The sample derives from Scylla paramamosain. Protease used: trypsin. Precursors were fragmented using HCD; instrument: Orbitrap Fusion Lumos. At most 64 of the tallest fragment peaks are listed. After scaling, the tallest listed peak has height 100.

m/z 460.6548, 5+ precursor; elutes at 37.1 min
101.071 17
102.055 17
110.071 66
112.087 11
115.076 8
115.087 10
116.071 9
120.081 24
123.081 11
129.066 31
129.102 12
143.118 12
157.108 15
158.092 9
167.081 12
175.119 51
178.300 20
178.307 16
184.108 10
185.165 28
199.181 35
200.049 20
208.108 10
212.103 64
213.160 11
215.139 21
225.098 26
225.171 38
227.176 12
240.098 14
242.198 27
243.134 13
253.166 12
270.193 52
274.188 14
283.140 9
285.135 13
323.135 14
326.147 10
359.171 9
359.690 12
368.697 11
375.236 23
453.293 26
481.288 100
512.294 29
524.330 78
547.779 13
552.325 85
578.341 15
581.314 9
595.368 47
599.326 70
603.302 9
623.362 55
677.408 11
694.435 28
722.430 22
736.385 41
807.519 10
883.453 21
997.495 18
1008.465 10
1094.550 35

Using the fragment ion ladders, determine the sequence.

Precursor: m/z 460.6548; charge: 5+; neutral mass: 2298.238 Da.

y ladder, read from the C-terminal end, beginning with water plus a proton (19.018):
y1 175.119: +156.101 = R
y2 274.188: +99.069 = V
y3 375.236: +101.048 = T
y4 512.294: +137.058 = H
y5 599.326: +87.032 = S
y6 736.385: +137.059 = H
y7 883.453: +147.068 = F
y8 997.495: +114.042 = N
y9 1094.550: +97.055 = P
The whole peptide (MH+) lies 1204.69 above the last y ion, matching an open gap

b series, N-terminal end first, starting from the mass of a proton (1.007):
b2 270.193: +269.186 = a gap (could be L/I + R, in either order)
b4 481.288: +211.095 = a gap (could be N + P, in either order)
b5 552.325: +71.037 = A
b6 623.362: +71.037 = A
b7 722.430: +99.068 = V

Across the two ladders, b 722.430 to the complement of y 1094.550: 483.27 = an open gap

That gives [269.186 Da][211.095 Da]AAV[483.27 Da]PNFHSHTVR; these steps do not settle the rest.

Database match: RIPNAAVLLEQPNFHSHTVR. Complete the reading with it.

269.186: RI, 269.185 by calculation
211.095: PN, 211.096 by calculation
483.27: LLEQ, 483.269 by calculation
The whole peptide comes to 2298.235 Da, against 2298.238 measured.

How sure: high, 99%
Ion assignments:
- b4, 481.29
- b5, 552.33
- a5, 524.33
- y5, 599.33
- imm. H, 110.07
- int PN, 212.10
- b6, 623.36
- b2, 270.19
- y1, 175.12
- a6, 595.37
- y6, 736.39
- y9, 1094.55
- int LL-CO, 199.18
- y4, 512.29
- int VL-CO, 185.17
- a7, 694.44
- a2, 242.20
- a4, 453.29
- int HS, 225.10
- imm. F, 120.08
- y3, 375.24
- b7, 722.43
- y7, 883.45
- int LE-CO, 215.14
- y8, 997.50
- imm. Q, 101.07
- imm. E, 102.06
- y1-H2O, 157.11
- y2, 274.19
- int FH, 285.14
- y9(2+), 547.78
- int LE, 243.13
- y6-H2O(2+), 359.69
- int LL, 227.18
- b2-NH3, 253.17
- int VL, 213.16
- y6(2+), 368.70
- imm. R-NH3, 112.09
- int SHT, 326.15
- int PN-CO, 184.11
- y1-NH3, 158.09
- y5-H2O, 581.31
- int PNF, 359.17
- int PNA, 283.14